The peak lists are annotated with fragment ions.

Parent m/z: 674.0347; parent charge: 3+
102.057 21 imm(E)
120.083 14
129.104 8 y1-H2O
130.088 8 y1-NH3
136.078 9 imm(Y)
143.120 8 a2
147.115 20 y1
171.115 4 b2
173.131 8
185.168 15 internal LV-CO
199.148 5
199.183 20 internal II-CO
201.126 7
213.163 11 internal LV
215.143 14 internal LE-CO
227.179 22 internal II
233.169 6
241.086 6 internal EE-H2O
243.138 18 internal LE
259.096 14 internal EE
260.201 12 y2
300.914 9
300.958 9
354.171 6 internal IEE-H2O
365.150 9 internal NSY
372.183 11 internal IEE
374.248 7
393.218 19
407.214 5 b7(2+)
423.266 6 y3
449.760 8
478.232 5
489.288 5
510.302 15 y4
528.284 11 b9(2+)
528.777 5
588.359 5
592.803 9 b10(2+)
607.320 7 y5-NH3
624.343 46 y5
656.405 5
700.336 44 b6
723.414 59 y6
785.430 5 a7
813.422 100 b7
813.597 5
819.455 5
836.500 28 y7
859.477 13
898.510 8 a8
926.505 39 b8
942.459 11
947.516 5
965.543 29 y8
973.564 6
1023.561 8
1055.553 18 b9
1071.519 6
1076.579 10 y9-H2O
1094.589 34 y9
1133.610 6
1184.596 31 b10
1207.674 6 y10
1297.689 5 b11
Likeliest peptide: GLERDEIIEELVNSYLK 99%
Modifications: none
Formula: C89H146N22O31
Intensity explained: 81%
Bond coverage: 12 of 16
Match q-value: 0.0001
Order not shown by the fragments: G1-L2, E3-E6

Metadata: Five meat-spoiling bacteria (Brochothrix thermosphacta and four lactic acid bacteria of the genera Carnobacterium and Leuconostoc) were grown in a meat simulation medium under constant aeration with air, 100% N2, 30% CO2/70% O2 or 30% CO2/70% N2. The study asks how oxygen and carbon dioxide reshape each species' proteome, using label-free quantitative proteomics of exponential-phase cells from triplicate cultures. Conditions of this sample: material: bacterial cells; medium: meat simulation medium; time: exponential growth phase. Digestion enzyme: trypsin. The spectra come from Q Exactive HF-X, and fragmentation was by HCD.